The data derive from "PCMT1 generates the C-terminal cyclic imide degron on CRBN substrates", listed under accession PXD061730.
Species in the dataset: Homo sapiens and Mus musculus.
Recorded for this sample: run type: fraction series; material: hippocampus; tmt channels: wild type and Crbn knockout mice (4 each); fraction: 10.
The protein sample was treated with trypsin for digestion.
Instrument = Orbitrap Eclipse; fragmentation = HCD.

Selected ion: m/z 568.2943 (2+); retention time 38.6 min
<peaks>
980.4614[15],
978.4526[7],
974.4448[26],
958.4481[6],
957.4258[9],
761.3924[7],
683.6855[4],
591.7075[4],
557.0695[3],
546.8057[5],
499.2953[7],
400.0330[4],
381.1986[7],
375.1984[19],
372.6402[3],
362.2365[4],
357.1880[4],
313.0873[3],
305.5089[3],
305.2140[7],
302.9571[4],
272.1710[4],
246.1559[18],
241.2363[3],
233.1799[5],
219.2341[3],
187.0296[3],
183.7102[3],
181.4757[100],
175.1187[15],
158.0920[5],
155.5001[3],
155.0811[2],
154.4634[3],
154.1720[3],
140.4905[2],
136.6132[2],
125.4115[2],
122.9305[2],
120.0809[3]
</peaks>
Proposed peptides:
1. (+304.21)-GHFDEAR - highly likely, 95%
Modifications: a TMTpro tag on the N-terminus
Elemental formula: C43[13C]7H75N13[15N]2O15
Calculated mass: 1134.5743 Da
Explained intensity: 29%
Species: Mus musculus
Peak annotations:
<peaks>
980.4614[15] none,
978.4526[7] none,
974.4448[26] none,
958.4481[6] none,
957.4258[9] none,
761.3924[7] b4,
683.6855[4] none,
591.7075[4] none,
557.0695[3] none,
546.8057[5] none,
499.2953[7] b2,
400.0330[4] none,
381.1986[7] b4 2+,
375.1984[19] y3,
372.6402[3] none,
362.2365[4] b1,
357.1880[4] y3-H2O,
313.0873[3] none,
305.5089[3] none,
305.2140[7] cleaved tag,
302.9571[4] none,
272.1710[4] none,
246.1559[18] y2,
241.2363[3] none,
233.1799[5] none,
219.2341[3] none,
187.0296[3] none,
183.7102[3] none,
181.4757[100] none,
175.1187[15] y1,
158.0920[5] y1-NH3,
155.5001[3] none,
155.0811[2] none,
154.4634[3] none,
154.1720[3] none,
140.4905[2] none,
136.6132[2] none,
125.4115[2] none,
122.9305[2] none,
120.0809[3] imm(F)
</peaks>